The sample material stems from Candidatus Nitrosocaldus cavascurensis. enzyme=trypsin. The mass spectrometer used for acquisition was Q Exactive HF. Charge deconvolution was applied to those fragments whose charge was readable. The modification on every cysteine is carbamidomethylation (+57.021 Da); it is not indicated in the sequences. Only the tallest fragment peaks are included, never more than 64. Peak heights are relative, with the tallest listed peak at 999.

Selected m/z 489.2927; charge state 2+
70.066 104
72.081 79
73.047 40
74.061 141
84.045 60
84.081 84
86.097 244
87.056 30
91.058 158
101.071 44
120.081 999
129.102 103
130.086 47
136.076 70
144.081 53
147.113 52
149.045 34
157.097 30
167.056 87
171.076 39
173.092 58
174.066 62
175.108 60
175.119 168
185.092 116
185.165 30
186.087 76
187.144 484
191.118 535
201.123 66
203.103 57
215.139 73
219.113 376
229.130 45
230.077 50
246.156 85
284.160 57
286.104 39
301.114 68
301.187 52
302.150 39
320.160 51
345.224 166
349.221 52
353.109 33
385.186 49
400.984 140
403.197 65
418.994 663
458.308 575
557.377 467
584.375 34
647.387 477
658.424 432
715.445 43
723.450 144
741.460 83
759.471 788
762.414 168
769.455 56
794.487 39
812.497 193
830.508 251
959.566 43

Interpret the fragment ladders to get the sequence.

Since the precursor at m/z 489.2927 has charge 2+, its neutral mass is 976.571 Da.

y ions in order from the C-terminus, measured from water plus a proton (19.018):
y1 175.119: +156.101 = R
y2 246.156: +71.037 = A
y3 345.224: +99.068 = V
y4 458.308: +113.084 = L/I
y5 557.377: +99.069 = V
y6 658.424: +101.047 = T
y7 759.471: +101.047 = T
y8 830.508: +71.037 = A
From: last y ion; to: whole peptide (MH+); difference: 147.07 = F

The b-ion series, read from the N-terminus, with a start of 1.007 (one proton):
b2 219.113: +218.106 = a gap that fits A + F (order open)
b3 320.160: +101.047 = T

The spectrum is assigned to FATTVLVAR, calculated mass 976.571 Da. These steps cannot tell L from I.

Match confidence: near certain, 99%
What each peak is:
- y1, 175.119
- y2, 246.156
- y3, 345.224
- y4, 458.308
- y5, 557.377
- y6, 658.424
- y7, 759.471
- y8, 830.508
- b2, 219.113
- b3, 320.160
- y2-17, 229.130
- y7-18, 741.460
- y8-18, 812.497
- b3-18, 302.150
- b4-18, 403.197
- a2, 191.118
- int(AT), 173.092
- int(TT-28), 175.108
- int(TT-18), 185.092
- int(TV), 201.123
- int(TT), 203.103
- imm. V, 72.081
- imm. T, 74.061
- imm. L/I, 86.097
- imm. F, 120.081